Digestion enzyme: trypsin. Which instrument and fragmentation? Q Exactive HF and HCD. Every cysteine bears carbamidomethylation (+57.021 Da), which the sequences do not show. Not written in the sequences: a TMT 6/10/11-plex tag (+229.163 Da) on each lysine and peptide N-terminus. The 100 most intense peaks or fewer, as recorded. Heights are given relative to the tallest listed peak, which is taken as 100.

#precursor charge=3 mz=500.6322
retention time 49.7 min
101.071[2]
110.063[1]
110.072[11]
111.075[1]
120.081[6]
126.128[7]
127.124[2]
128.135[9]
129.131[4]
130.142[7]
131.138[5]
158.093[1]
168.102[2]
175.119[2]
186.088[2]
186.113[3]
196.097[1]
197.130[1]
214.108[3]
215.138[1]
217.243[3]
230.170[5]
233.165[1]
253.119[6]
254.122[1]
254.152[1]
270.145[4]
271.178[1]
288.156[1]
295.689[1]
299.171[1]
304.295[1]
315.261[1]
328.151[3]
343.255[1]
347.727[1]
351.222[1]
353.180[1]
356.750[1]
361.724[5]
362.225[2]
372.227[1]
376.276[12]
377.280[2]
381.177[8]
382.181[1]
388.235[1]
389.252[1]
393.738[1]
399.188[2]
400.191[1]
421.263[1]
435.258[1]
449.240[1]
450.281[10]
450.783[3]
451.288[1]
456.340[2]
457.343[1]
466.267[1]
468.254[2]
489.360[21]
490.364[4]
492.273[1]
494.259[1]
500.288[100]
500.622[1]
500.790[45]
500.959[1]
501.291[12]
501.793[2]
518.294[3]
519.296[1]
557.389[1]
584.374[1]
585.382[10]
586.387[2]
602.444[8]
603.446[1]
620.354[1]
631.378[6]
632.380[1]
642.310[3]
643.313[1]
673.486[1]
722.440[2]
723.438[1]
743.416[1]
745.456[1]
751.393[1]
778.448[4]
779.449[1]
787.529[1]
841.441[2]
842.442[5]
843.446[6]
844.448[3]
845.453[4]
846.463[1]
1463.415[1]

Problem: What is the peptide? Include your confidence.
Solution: ILEHFLETIR
Posterior probability: 99%

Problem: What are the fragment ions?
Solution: 110.072: Imm-H, 111.075: Imm-H iso1, 120.081: Imm-F, 126.128: reporter ion, 127.124: reporter ion, 128.135: reporter ion, 129.131: reporter ion, 130.142: reporter ion, 131.138: reporter ion, 158.093: y1-NH3, 175.119: y1, 230.170: tag ion, 271.178: y2-NH3, 315.261: a1, 343.255: b1, 361.724: b4++, 362.225: b4++ iso1, 372.227: y3-NH3, 389.252: y3, 435.258: b5++, 456.340: b2, 457.343: b2 iso1, 518.294: y4, 519.296: y4 iso1, 557.389: a3, 585.382: b3, 586.387: b3 iso1, 631.378: y5, 632.380: y5 iso1, 722.440: b4, 723.438: b4 iso1, 778.448: y6, 779.449: y6 iso1

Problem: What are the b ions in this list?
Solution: b1, b2, b3, b4 and b5.

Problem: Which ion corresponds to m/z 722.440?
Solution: That peak, m/z 722.440, is b4: the first 4 residues (ILEH), charge 1+.